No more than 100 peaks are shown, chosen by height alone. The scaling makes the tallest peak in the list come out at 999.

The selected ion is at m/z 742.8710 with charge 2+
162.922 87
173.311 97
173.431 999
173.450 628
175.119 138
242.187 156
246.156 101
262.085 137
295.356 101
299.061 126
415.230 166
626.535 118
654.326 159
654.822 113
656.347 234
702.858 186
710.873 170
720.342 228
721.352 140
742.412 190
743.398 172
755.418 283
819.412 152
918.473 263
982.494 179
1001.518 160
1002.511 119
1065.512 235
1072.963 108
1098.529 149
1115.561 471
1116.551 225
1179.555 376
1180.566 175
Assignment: LKNM[Oxidation]YVNM[Oxidation]NVAR - very high
Mods: oxidation on M4 and oxidation on M8
Mass error: -0.1 ppm
Intensity explained: 36%
Cleavages seen: 5 of 11
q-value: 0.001
From protein: Fic family protein (CD630_15420, Q18C64)
Position in protein: 9-20
Order not fixed by the main ion series: L1-K2, N3-Y5, N7-V10
Marked peaks:
ion	m/z
y1 +R	175.12
y2 +A	246.16
y6	720.34
y7 +V	819.41
b2 +LK	242.19
y6-CH4SO	656.35
y7-CH4SO	755.42
y8-CH4SO	918.47
y9-CH4SO	1065.51
y10-CH4SO	1179.56
precursor-CH4SO^2	710.87
y6 iso1	721.35
y10-CH4SO iso1	1180.57

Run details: Sample organism: Clostridioides difficile 630. Peptides were produced with trypsin as the protease. Run on Orbitrap Fusion, fragmented with HCD.